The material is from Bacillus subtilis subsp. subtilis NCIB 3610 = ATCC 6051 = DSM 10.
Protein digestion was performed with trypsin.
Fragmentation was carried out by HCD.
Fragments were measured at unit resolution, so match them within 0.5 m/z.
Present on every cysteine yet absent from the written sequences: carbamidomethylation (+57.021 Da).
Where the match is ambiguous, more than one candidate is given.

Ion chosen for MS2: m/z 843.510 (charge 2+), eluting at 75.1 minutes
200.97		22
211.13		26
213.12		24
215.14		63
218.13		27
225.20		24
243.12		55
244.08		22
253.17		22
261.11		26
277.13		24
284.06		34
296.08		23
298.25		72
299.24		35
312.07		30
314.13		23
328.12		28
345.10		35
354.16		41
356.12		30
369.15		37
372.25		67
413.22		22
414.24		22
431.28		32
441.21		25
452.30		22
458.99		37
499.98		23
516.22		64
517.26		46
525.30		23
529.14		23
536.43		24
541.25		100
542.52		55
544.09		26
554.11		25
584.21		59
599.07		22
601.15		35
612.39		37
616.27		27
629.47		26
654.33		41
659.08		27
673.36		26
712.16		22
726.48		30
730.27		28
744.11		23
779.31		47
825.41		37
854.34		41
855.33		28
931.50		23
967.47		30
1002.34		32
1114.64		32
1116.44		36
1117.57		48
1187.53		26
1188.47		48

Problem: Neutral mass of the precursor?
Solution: The neutral mass is 1685.005 Da, from (m/z − 1.00728) × 2.

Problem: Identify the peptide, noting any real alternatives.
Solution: EIELSFLTVLPLIAK
Match confidence: high, 99%

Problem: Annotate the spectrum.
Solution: [(200.97, "y2-NH3+"), (215.14, "a2+"), (218.13, "y2+"), (225.20, "b2-H2O+"), (243.12, "b2+"), (314.13, "y3-NH3+"), (354.16, "b3-H2O+"), (372.25, "b3+"), (541.25, "y5+"), (544.09, "a5+"), (554.11, "b5-H2O+"), (601.15, "y11++"), (654.33, "y6+"), (854.34, "y8+"), (855.33, "y8+ M+1"), (967.47, "y9+"), (1114.64, "y10+")]

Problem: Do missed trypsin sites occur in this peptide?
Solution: The peptide contains none.